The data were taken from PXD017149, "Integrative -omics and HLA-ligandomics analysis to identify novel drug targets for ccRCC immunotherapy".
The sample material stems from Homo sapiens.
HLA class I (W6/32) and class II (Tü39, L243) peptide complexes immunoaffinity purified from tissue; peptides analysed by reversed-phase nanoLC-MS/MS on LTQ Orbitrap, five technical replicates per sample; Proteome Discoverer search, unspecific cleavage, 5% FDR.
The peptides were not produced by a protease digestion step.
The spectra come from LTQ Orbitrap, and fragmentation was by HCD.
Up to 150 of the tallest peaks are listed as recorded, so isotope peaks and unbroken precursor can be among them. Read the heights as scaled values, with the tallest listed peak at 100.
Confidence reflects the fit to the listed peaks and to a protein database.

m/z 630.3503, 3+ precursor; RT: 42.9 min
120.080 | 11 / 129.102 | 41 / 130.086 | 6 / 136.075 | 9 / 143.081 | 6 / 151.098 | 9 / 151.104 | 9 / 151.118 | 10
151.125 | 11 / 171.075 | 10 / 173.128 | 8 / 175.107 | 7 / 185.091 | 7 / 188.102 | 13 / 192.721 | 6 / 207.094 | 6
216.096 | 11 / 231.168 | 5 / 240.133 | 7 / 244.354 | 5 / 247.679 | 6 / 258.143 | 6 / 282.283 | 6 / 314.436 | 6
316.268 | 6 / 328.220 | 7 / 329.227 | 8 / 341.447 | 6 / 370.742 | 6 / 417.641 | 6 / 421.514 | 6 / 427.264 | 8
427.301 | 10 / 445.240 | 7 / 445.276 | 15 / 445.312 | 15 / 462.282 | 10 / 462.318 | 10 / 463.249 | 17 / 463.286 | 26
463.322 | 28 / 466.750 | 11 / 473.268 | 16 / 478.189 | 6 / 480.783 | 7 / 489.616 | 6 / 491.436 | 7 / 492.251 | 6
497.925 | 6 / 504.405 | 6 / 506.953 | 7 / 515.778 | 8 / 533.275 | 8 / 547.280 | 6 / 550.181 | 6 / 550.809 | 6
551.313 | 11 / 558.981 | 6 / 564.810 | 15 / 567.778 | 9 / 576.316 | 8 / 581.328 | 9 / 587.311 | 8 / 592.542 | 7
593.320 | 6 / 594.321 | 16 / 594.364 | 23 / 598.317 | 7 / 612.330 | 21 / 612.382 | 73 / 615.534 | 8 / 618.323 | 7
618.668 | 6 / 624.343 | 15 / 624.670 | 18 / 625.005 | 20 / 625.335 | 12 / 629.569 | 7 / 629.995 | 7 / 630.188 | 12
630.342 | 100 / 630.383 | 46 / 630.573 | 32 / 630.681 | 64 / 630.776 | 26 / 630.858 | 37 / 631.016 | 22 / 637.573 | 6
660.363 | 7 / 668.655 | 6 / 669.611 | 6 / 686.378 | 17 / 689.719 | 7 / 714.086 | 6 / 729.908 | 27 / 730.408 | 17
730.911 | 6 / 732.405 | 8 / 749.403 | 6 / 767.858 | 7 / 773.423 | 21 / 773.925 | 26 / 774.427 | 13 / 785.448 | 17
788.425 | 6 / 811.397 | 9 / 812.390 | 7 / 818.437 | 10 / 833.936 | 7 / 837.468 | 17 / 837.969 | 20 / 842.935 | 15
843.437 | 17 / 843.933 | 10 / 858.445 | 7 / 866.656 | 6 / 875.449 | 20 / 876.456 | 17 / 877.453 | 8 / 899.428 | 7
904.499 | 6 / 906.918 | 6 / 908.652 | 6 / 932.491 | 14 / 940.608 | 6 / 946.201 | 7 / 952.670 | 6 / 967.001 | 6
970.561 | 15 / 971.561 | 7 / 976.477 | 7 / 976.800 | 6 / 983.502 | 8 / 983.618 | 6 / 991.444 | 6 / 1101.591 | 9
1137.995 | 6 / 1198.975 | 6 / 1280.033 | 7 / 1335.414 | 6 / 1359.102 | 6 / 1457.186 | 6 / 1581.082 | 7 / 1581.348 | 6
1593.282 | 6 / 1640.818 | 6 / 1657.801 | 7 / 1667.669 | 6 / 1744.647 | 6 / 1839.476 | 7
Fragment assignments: 473.268 y4; 587.311 y5 +N; 686.378 y6 +V; 785.448 y7 +V; 970.561 y9 +GK; 1101.591 y10 +M; 729.908 y13++ +PLF; 773.423 y14++ +S; 837.468 y15++ +K; 216.096 b2 +NT; 788.425 b7; 976.477 b9 +MG; 129.102 y1-H2O; 130.086 y1-NH3; 258.143 y2-NH3; 593.320 b11-H2O++; 188.102 a2; 624.343 precursor-H2O+++; 630.342 precursor+++; 445.240 int(SPLF); 120.080 immonium F; 624.670 precursor-H2O+++ iso1; 625.005 precursor-H2O+++ iso2; 625.335 precursor-H2O+++ iso3; 630.681 precursor+++ iso1; 631.016 precursor+++ iso2; 730.408 y13++ iso1; 730.911 y13++ iso2; 773.925 y14++ iso1; 774.427 y14++ iso2; 837.969 y15++ iso1; 971.561 y9 iso1
Best hit: NTKSPLFMGKVVNPTQK
P(correct): 0.99
Lower-ranked matches: none
Mods: none; Formula: C84H141N23O24S; Calculated monoisotopic mass: 1888.0241 Da; Backbone bonds with an ion: 10 of 16; From protein: Alpha-1-antitrypsin (SERPINA1, P01009); Position in protein: 402-418; Residues whose order the peaks leave open: N1-T2, P5-F7, P14-K17